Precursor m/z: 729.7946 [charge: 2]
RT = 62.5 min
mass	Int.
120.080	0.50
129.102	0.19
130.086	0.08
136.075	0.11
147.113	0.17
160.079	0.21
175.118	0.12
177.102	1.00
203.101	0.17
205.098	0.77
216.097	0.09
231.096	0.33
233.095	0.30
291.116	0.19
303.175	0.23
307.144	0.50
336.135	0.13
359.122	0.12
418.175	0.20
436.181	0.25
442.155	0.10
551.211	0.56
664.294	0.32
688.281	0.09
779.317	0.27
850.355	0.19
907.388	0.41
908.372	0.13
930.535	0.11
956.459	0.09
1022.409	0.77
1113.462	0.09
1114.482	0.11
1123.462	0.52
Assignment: GFMTN[+0.9840]GADIDEC[+57.0215]K
Reliability: confident, 98%
PTMs: deamidation on N5 and carbamidomethylation on C12
Formula: C59H91N15O24S2
Calculated mass: 1457.5803 Da
Mass error: -3.9 ppm
Share of listed intensity explained: 77%
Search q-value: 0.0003
Protein match: Fibrillin-1 (Fbn1, A6HPX0)
Location: 2396-2408
Stretches of unproven order: G1-F2
Peak identities: 120.080 = imm. F | 129.102 = y_1-H2O | 130.086 = y_1-NH3 | 147.113 = y_1 | 177.102 = a_2 | 205.098 = b_2 | 233.095 = int. MT | 307.144 = y_2 | 336.135 = b_3 | 418.175 = y_3-H2O | 436.181 = y_3 | 551.211 = y_4 | 664.294 = y_5 | 779.317 = y_6 | 850.355 = y_7 | 907.388 = y_8 | 908.372 = b_9 | 1022.409 = y_9 | 1123.462 = y_10

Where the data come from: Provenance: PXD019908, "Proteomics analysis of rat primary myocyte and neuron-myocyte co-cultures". The specimen is from Rattus norvegicus. Proteins were cut into peptides with trypsin. Mass spectrometer used: Q Exactive.